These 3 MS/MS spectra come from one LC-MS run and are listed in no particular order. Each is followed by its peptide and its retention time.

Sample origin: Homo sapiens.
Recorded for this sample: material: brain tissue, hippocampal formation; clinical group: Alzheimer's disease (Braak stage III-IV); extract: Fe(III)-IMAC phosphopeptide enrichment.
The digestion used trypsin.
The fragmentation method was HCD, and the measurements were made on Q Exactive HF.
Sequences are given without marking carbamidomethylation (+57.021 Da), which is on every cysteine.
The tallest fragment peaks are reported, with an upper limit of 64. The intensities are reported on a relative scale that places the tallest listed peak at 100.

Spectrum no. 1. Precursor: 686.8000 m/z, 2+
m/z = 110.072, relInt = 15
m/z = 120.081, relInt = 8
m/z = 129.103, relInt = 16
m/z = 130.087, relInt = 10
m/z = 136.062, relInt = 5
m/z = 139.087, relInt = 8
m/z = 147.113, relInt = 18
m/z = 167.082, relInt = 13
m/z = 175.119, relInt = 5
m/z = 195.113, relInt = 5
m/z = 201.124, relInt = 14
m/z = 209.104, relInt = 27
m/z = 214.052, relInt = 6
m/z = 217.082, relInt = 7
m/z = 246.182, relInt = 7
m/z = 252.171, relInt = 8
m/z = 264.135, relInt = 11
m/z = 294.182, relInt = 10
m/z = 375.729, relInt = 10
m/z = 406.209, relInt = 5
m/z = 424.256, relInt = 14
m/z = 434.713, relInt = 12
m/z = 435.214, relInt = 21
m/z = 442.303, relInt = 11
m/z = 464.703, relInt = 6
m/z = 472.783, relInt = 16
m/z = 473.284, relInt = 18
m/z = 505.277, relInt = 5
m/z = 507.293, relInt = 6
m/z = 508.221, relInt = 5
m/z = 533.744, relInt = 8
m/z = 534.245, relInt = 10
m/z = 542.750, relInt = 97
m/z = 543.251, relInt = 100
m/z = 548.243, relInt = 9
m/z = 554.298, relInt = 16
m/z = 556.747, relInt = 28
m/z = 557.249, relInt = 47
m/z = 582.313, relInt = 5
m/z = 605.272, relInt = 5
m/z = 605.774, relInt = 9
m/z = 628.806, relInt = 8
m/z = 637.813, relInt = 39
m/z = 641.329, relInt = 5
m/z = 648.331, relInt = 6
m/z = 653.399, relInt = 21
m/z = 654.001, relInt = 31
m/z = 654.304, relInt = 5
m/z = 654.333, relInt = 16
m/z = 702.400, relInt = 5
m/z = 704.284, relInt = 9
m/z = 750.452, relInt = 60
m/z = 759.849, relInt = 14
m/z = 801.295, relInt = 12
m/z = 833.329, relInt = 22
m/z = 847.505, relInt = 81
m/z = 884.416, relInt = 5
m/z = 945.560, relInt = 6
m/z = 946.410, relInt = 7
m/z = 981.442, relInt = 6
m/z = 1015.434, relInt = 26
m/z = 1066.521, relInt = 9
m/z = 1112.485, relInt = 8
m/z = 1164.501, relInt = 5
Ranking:
#1 HAS(ph)LDGASPYFK [high, 99%]
Peak assignments: precursor-H3PO4++ = 637.813, b2 = 209.104, y1 = 147.113, y1-H2O = 129.103, y4 = 554.298, H immonium = 110.072, b8-H2O = 801.295, y2 = 294.182, y1-NH3 = 130.087, y10-H3PO4 = 1066.521, F immonium = 120.081, b10-H3PO4 = 981.442, y8 = 884.416, y5 = 641.329, y10 = 1164.501
RT: 71.0 min

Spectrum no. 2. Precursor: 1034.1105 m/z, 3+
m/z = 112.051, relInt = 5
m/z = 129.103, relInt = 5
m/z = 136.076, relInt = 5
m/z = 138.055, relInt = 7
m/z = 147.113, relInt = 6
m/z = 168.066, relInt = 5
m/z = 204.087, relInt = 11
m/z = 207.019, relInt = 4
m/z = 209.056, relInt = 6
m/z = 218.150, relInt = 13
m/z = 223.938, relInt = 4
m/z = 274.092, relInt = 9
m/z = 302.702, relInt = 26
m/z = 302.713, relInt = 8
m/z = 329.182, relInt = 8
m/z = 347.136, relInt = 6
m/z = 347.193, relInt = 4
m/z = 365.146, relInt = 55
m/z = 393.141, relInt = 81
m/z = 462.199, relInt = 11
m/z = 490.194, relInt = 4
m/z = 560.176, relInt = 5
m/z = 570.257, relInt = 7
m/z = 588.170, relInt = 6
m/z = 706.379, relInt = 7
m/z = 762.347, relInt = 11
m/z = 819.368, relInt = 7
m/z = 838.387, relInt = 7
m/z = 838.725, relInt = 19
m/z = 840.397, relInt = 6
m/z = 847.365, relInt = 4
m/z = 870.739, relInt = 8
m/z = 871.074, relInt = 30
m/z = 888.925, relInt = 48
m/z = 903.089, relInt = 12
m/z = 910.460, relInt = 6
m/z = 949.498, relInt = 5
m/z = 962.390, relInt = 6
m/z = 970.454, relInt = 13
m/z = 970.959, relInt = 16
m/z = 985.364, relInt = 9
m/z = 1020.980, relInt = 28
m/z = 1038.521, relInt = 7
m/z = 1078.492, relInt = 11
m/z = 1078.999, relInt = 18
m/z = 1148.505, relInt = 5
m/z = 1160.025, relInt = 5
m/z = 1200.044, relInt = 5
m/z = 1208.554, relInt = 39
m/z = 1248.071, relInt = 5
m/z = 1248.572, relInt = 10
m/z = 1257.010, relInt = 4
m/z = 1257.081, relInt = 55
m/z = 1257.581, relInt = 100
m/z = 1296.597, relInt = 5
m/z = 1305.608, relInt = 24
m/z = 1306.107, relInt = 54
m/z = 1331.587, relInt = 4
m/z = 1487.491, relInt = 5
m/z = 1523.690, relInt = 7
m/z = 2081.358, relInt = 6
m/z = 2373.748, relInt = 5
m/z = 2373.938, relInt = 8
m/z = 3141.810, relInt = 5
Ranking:
#1 (pyro)-QDS(ph)PPPPYDTYPRPPSMSCASPYVEAK [high, 99%]
Peak assignments: y22++ 13C = 1257.581, b4-H3PO4 = 393.141, y22++ = 1257.081, y23++ 13C = 1306.107, y16++ = 888.925, y21++ = 1208.554, y18++ = 1020.980, y23++ = 1305.608, y19++ 13C = 1078.999, y17++ 13C = 970.959, y2 = 218.150, y17++ = 970.454, y24+++ = 903.089, y19++ = 1078.492, y14++ = 762.347, y22-NH3++ = 1248.572, y3-H2O = 329.182, y14 = 1523.690, internal PPPYD = 570.257, y6 = 706.379, b2-H2O = 209.056, y15++ = 840.397, b5 = 588.170, b9-H3PO4 = 962.390, y1 = 147.113, y20++ = 1160.025, y1-H2O = 129.103, a5 = 560.176, y22-H2O++ = 1248.071, y23-H2O++ = 1296.597, Y immonium = 136.076, y21-NH3++ = 1200.044, b8-H3PO4 = 847.365, y3 = 347.193, b5-H3PO4 = 490.194
RT: 121.4 min

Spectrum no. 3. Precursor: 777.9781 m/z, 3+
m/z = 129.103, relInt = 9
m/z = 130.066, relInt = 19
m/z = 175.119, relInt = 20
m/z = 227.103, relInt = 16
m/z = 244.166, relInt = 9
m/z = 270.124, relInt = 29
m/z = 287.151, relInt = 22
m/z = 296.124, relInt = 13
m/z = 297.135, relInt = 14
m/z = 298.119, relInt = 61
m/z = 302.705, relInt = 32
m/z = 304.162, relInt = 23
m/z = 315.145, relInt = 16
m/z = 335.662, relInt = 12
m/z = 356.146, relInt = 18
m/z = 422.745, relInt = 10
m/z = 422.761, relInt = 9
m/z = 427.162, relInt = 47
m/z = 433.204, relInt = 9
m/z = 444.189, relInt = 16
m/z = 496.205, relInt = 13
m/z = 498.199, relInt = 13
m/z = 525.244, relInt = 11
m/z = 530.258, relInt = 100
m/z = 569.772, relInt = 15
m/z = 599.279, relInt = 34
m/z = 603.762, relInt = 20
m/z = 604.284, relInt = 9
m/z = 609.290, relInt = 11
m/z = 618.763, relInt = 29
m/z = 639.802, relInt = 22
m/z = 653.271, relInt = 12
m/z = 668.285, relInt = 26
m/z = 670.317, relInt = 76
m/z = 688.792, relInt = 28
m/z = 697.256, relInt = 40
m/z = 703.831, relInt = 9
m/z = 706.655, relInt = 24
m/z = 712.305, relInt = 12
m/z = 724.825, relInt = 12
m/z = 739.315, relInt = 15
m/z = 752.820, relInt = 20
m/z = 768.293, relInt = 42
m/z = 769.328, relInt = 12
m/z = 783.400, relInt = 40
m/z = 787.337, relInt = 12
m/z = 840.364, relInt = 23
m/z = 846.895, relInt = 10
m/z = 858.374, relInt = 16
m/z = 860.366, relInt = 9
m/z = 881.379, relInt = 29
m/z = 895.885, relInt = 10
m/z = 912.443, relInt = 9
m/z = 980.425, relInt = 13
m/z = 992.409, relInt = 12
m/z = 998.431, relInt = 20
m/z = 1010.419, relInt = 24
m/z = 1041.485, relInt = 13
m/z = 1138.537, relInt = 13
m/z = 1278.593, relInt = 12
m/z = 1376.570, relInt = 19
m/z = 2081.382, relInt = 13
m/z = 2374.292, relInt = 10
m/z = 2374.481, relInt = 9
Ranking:
#1 QWEAGSAGAAS(ph)PEELAS(ph)PEER [high, 99%]
Peak assignments: y4 = 530.258, y6-H3PO4 = 670.317, b2-NH3 = 298.119, b3-NH3 = 427.162, y6 = 768.293, y5 = 697.256, y7-H3PO4 = 783.400, y5-H3PO4 = 599.279, y7 = 881.379, y10++ = 618.763, y12-H3PO4++ = 688.792, y8 = 1010.419, b9-H2O = 840.364, y2 = 304.162, a2 = 287.151, y14-H3PO4++ = 752.820, b11-H3PO4 = 998.431, y1 = 175.119, y12-H3PO4 = 1376.570, internal PEE = 356.146, b2 = 315.145, b3 = 444.189, b9 = 858.374, internal PE = 227.103, y10-H3PO4++ = 569.772, b2-H2O = 297.135, y9-H3PO4 = 1041.485, y10-H3PO4 = 1138.537, b4-NH3 = 498.199, b7-H2O = 712.305, y6-H3PO4++ = 335.662, y11-H3PO4++ = 653.271, b8-H2O = 769.328, y8-H2O = 992.409, b8 = 787.337, y18-H3PO4++ = 895.885, y17-H3PO4++ = 860.366, y8-H3PO4 = 912.443, y3 = 433.204
RT: 97.8 min